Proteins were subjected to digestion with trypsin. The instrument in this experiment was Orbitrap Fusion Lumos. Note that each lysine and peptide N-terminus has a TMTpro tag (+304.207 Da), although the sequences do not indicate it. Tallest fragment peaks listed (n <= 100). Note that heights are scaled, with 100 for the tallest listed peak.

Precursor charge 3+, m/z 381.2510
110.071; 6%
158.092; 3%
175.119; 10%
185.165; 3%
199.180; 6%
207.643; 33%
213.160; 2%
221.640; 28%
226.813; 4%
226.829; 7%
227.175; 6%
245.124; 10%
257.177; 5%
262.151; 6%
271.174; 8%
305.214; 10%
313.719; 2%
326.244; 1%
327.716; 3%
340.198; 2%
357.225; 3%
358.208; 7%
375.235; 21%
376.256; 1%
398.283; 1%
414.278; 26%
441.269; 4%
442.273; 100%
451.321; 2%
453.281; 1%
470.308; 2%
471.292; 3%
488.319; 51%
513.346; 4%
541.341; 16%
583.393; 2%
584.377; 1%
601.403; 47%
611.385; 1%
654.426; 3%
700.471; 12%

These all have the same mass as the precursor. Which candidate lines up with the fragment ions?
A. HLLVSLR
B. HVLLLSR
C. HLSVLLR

Choice B, HVLLLSR. The matched b and y ions number 5 for A, 12 for B and 4 for C.

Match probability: 0.99
Fragment ions:
- 110.071: immonium H
- 158.092: y1-NH3
- 175.119: y1
- 185.165: VL-CO internal
- 199.180: LL-CO internal
- 213.160: VL internal
- 221.640: b1++
- 227.175: LL internal
- 245.124: y2-NH3
- 262.151: y2
- 271.174: b2++
- 305.214: intact tag
- 326.244: VLL internal
- 327.716: b3++
- 357.225: y3-H2O
- 358.208: y3-NH3
- 375.235: y3
- 414.278: a1
- 442.273: b1
- 470.308: y4-H2O
- 471.292: y4-NH3
- 488.319: y4
- 513.346: a2
- 541.341: b2
- 583.393: y5-H2O
- 584.377: y5-NH3
- 601.403: y5
- 654.426: b3
- 700.471: y6